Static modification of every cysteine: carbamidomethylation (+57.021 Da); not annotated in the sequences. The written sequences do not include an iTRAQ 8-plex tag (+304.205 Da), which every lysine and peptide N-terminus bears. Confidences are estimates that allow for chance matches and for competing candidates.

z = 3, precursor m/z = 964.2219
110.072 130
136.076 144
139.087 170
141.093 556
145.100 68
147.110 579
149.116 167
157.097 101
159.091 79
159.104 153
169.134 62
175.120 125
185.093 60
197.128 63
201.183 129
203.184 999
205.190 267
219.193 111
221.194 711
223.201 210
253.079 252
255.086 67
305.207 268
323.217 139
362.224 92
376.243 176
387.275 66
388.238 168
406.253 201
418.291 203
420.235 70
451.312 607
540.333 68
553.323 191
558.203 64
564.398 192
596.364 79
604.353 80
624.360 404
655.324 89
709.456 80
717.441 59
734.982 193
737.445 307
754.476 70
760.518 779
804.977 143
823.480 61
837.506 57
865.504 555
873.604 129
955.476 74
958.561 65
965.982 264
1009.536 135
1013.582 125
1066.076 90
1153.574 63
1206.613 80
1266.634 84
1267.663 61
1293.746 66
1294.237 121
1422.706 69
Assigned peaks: y1 +K at 451.312 | y2 +I at 564.398 | y4 +PV at 760.518 | y5 +I at 873.604 | y7++ +YK at 734.982 | y12++ at 1013.582 | b1 +T at 406.253 | b2 +F at 553.323 | b3 +A at 624.360 | b4 +L at 737.445 | b5 +Q at 865.504 | b8 +PED at 1206.613 | b10 +TD at 1422.706 | b12++ +YK at 1009.536 | b13++ +I at 1066.076 | a3 at 596.364 | a5 at 837.506 | parent-NH3+++ at 958.561 | int. PEDTD at 558.203 | imm. Y at 136.076
Sequence: TFALQPEDTDYKIPVIK
How sure: 0.99
Formula: C113[13C]21H216N29[15N]3O37 | Precursor mass error: -6.3 ppm | Share of listed intensity explained: 37% | Protein: Glucosylceramidase (C7M84_005257, A0A3R7P5P5) | Organism: Penaeus vannamei | Observed mass: 2889.644 Da | Termini: one end was not made by the enzyme

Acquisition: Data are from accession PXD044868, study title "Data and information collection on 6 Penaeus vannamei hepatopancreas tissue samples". Species: Penaeus vannamei. Conditions of this sample: material: hepatopancreas; treatment: white spot syndrome virus infection; time: 12 h post infection. The protease used was trypsin. Tandem mass spectra were obtained on Q Exactive HF.